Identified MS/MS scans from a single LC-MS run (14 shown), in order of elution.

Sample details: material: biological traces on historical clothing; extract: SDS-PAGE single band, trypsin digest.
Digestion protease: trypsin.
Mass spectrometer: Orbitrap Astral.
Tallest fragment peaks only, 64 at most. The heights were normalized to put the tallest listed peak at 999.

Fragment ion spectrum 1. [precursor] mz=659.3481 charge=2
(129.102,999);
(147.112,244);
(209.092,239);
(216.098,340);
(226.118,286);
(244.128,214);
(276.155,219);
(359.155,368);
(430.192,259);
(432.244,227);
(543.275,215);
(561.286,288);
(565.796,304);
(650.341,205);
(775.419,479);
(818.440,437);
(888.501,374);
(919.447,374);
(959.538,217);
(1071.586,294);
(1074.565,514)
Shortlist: {"DKDALTLEGVEK": "very high"}
Monoisotopic mass: 1316.6824 Da
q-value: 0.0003
Precursor neutral mass: 1316.682 Da
Ion assignments: y1 147.112, y2 276.155, y4 432.244, y5 561.286, y7 775.419, y8 888.501, y9 959.538, y10 1074.565, b2 244.128, b3 359.155, b4 430.192, b5 543.275, y1-H2O 129.102, b2-H2O 226.118, precursor-H2O++ 650.341

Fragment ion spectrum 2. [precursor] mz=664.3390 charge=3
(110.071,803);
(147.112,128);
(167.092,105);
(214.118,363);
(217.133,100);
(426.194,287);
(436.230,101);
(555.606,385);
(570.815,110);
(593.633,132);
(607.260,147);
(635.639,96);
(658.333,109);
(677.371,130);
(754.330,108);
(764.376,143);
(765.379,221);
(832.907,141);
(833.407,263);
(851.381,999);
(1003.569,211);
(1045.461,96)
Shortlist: {"VNLHGGAIALGHPFGC[+57.0215]SGAR": "high"}
Monoisotopic mass: 1989.9955 Da
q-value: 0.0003
Precursor neutral mass: 1989.995 Da
Ion assignments: y6 607.260, y7 754.330, y8 851.381, y8++ 426.194, y10 1045.461, y16++ 764.376, y17++ 832.907, y17+++ 555.606, b2 214.118, b11 1003.569, b12++ 570.815, precursor-H2O+++ 658.333, imm. H 110.071, y17++ isotope 833.407

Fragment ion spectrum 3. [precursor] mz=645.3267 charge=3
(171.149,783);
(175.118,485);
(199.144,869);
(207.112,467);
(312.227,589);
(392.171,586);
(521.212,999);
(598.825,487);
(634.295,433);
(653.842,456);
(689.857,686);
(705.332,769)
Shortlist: {"VVIIGATSGDTGSAAIEGC[+57.0215]R": "high"}
Monoisotopic mass: 1932.9575 Da
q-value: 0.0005
Precursor neutral mass: 1932.958 Da
Ion assignments: y1 175.118, y3 392.171, y4 521.212, y5 634.295, y6 705.332, b2 199.144, b3 312.227, a2 171.149

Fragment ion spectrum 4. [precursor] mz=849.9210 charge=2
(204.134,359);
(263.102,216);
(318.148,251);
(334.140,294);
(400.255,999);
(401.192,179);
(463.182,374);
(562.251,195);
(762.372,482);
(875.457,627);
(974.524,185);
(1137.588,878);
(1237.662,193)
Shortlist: {"FDAEVYVLSKEEGGR": "very high"}
Monoisotopic mass: 1697.8261 Da
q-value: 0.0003
Precursor neutral mass: 1697.827 Da
Ion assignments: y7 762.372, y8 875.457, y9 974.524, y10 1137.588, b2 263.102, b3 334.140, b4 463.182, b5 562.251

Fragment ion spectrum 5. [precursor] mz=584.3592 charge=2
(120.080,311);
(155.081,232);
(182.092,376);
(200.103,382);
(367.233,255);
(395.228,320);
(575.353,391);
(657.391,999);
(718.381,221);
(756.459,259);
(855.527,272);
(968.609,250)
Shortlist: {"QAIVVPGSGLVK": "high"}
Monoisotopic mass: 1166.7023 Da
Precursor neutral mass: 1166.704 Da
Ion assignments: y7 657.391, y8 756.459, y9 855.527, y10 968.609, b2 200.103, b2-H2O 182.092, b4-NH3 395.228, precursor-H2O++ 575.353, PG internal 155.081

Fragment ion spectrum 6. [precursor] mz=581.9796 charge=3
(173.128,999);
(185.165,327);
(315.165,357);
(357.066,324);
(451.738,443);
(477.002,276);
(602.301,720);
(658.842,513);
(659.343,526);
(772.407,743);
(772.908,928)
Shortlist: {"SINLLVSDEELAERR": "high"}
Monoisotopic mass: 1742.9163 Da
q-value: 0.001
Precursor neutral mass: 1742.917 Da
Ion assignments: y7++ 451.738, y10++ 602.301, y11++ 658.842, y13++ 772.407, b3 315.165, a2 173.128, y11++ isotope 659.343, y13++ isotope 772.908

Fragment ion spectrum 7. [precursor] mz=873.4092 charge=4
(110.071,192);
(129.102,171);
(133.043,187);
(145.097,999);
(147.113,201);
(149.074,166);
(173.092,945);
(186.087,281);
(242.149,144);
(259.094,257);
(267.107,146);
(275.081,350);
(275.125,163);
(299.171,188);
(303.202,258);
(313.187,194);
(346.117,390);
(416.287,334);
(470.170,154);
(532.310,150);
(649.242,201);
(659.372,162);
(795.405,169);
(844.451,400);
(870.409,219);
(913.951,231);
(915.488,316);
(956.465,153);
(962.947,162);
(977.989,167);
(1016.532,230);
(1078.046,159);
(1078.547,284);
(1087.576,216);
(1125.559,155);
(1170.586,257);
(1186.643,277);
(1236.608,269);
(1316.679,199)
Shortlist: {"TAMC[+57.0215]NALEEMGQTVEVHHHEVATAGQNEIGVK": "high"}
Monoisotopic mass: 3489.6075 Da
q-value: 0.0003
Precursor neutral mass: 3489.608 Da
Ion assignments: y1 147.113, y3 303.202, y4 416.287, y6 659.372, y8 844.451, y9 915.488, y10 1016.532, y11 1087.576, y12 1186.643, y15++ 795.405, y18++ 977.989, y20++ 1078.046, y22++ 1170.586, b2 173.092, b6 649.242, y1-H2O 129.102, a2 145.097, NA internal 186.087, EE internal 259.094, HE internal 267.107, C[+57.0215]N internal 275.081, HH internal 275.125, NAL internal 299.171, C[+57.0215]NA internal 346.117, imm. H 110.071, imm. C(cam) 133.043, y20++ isotope 1078.547

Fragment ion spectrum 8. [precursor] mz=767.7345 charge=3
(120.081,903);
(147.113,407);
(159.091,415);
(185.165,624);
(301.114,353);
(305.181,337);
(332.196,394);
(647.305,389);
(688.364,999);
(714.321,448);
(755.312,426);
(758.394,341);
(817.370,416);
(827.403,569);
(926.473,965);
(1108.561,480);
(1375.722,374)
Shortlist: {"LNEHGYIVPGLGDAGDKIFGTK": "high"}
Monoisotopic mass: 2300.1801 Da
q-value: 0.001
Precursor neutral mass: 2300.182 Da
Ion assignments: y1 147.113, y3 305.181, y11 1108.561, y14 1375.722, y14++ 688.364, b6 714.321, b7 827.403, b8 926.473, GDAG internal 301.114, imm. F 120.081

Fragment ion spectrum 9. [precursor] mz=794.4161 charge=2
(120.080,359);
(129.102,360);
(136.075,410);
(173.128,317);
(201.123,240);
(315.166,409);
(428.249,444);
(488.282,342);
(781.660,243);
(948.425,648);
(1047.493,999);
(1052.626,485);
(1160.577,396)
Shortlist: {"SINLLVSDEELAER": "high"}
Monoisotopic mass: 1586.8152 Da
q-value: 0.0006
Precursor neutral mass: 1586.818 Da
Ion assignments: y4 488.282, y8 948.425, y9 1047.493, y10 1160.577, b2 201.123, b3 315.166, b4 428.249, a2 173.128

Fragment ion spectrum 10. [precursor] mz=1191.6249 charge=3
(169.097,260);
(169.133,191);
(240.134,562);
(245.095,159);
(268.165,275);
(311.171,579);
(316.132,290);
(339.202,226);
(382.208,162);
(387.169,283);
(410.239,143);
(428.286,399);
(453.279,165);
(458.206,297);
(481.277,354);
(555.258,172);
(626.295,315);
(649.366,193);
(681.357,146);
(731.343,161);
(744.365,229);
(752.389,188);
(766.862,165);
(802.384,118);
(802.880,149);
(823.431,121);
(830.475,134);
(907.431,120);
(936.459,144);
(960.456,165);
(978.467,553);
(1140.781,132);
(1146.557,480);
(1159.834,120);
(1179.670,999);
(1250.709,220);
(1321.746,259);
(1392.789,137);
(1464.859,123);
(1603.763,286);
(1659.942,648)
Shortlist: {"TPAAQQFYAPAPM[+15.9949]AAAPAAAPVAAAAPVAEAAAAAPALK": "high"}
Monoisotopic mass: 3571.8497 Da
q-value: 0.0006
Precursor neutral mass: 3571.853 Da
Ion assignments: y4 428.286, y13 1179.670, y14 1250.709, y15 1321.746, y16 1392.789, y19 1659.942, y19++ 830.475, b7 744.365, b8 907.431, b9 978.467, b11 1146.557, b16 1603.763, b9-H2O 960.456, PA internal 169.097, PAA internal 240.134, PM[+15.9949] internal 245.095, APV internal 268.165, AAAP internal 311.171, APM[+15.9949] internal 316.132, AAPV internal 339.202, APM[+15.9949]A internal 387.169, PVAAA internal 410.239, PM[+15.9949]AAA internal 458.206, PVAAAA internal 481.277, PAPM[+15.9949]AA internal 555.258

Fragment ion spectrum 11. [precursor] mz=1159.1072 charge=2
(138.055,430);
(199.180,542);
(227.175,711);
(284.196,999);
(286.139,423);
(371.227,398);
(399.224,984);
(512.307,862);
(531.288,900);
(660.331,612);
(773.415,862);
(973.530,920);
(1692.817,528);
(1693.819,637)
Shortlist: {"IIGIDLGTTNSC[+57.0215]VSILENGNVK": "high"}
Monoisotopic mass: 2316.1995 Da
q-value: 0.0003
Precursor neutral mass: 2316.200 Da
Ion assignments: y5 531.288, y6 660.331, y7 773.415, y9 973.530, y16 1692.817, b2 227.175, b3 284.196, b5 512.307, a2 199.180, GID internal 286.139, IGID internal 399.224, y16 isotope 1693.819

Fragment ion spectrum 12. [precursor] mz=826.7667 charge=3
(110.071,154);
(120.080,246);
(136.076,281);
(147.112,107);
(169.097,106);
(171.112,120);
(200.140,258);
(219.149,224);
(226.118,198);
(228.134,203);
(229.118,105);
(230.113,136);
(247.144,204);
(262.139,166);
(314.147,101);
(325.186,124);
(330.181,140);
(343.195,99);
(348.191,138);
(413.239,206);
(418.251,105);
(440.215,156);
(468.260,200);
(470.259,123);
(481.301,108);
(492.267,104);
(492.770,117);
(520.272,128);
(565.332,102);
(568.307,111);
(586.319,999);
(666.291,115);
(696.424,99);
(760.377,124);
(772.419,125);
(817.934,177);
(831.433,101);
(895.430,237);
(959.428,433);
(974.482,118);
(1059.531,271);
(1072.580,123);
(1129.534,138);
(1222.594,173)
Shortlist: {"VFTVGGAQAVAALAYGTESVPQVDK": "high"}
Monoisotopic mass: 2477.2802 Da
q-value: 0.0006
Precursor neutral mass: 2477.278 Da
Ion assignments: y1 147.112, y2 262.139, y5 586.319, y6++ 343.195, y7 772.419, y10 1059.531, y11 1222.594, b2 247.144, b3 348.191, b9 831.433, b12 1072.580, y5-H2O 568.307, b3-H2O 330.181, a2 219.149, AV internal 171.112, QV-CO internal 200.140, PQ internal 226.118, QV internal 228.134, GGAQ internal 314.147, VPQ internal 325.186, PQVD internal 440.215, imm. F 120.080, imm. Y 136.076

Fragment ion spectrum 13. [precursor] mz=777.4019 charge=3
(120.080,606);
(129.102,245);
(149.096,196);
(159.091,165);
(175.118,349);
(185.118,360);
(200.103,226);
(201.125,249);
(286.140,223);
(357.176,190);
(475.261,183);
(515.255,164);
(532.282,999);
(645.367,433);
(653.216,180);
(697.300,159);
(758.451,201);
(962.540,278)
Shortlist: {"IGDIAWAAGDAQAQGFLLGATAGR": "high"}
Monoisotopic mass: 2329.1815 Da
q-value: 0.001
Precursor neutral mass: 2329.184 Da
Ion assignments: y1 175.118, y5 475.261, y6 532.282, y7 645.367, y8 758.451, y10 962.540, b3 286.140, y6-NH3 515.255, AQ internal 200.103, GDIA internal 357.176, imm. F 120.080, imm. W 159.091

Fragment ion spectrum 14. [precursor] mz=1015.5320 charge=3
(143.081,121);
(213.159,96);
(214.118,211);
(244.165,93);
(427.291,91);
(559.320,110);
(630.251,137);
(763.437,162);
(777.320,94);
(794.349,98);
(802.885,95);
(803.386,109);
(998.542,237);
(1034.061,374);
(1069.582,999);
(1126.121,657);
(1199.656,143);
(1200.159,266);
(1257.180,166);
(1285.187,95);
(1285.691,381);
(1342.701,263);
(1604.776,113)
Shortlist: {"AAAFDGNFIAANQIDVLATLPTRDEAIAR": "high"}
Monoisotopic mass: 3043.5727 Da
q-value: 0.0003
Precursor neutral mass: 3043.574 Da
Ion assignments: y5 559.320, y14++ 763.437, y18++ 998.542, y19++ 1034.061, y20++ 1069.582, y21++ 1126.121, y22++ 1199.656, y24++ 1285.187, y25++ 1342.701, b2 143.081, b3 214.118, b8 794.349, b7-NH3 630.251, b8-NH3 777.320, VL internal 213.159, y22++ isotope 1200.159